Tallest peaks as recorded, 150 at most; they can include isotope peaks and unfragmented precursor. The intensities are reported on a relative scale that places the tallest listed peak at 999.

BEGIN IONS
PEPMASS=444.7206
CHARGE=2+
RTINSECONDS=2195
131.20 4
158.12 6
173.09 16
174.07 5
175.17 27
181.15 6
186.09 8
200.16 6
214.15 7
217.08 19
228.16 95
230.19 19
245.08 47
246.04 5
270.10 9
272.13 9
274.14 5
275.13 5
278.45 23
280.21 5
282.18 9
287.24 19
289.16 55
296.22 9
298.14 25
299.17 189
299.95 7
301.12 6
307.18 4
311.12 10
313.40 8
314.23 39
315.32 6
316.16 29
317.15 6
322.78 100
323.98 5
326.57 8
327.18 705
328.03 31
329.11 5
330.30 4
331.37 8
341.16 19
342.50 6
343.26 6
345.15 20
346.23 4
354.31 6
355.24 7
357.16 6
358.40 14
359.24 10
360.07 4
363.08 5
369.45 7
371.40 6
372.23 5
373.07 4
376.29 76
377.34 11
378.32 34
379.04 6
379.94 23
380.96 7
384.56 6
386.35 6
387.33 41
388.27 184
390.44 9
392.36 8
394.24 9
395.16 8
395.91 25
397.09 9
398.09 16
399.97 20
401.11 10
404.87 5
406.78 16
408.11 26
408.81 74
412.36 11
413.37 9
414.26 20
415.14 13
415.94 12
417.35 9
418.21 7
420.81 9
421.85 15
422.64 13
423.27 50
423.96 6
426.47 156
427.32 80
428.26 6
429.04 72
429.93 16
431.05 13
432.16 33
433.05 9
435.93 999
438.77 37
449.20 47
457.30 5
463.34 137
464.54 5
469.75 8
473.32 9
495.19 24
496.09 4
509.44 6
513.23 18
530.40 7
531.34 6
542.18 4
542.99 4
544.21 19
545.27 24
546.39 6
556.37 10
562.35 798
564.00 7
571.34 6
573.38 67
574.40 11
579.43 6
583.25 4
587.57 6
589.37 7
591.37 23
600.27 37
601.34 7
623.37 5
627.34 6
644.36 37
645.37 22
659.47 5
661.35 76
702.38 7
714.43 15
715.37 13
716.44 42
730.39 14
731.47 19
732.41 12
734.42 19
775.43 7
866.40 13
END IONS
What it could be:
- (+42.01)-ANVLC(+57.02)NR: high
Modified residues: acetylation on the N-terminus and carbamidomethylation on C5
Monoisotopic mass: 887.4283 Da
Error: -1.9 ppm
Protein match: Cobalamin trafficking protein CblD (MMADHC, Q9H3L0)
Location: 2-8
Order not shown by the fragments: none
Marked peaks:
175.17: y1
289.16: y2
449.20: y3
562.35: y4
661.35: y5
388.27: y6++
228.16: b2
327.18: b3
600.27: b5
432.16: y3-NH3
545.27: y4-NH3
644.36: y5-NH3
423.27: b4-NH3
299.17: a3
435.93: precursor-H2O++
433.05: y3-NH3 iso1
546.39: y4-NH3 iso1
601.34: b5 iso1

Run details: The sample was prepared from Homo sapiens. Digested with trypsin. Precursors were fragmented using CID; instrument: Orbitrap Fusion Lumos. MS2 resolution: low (0.5 m/z tolerance).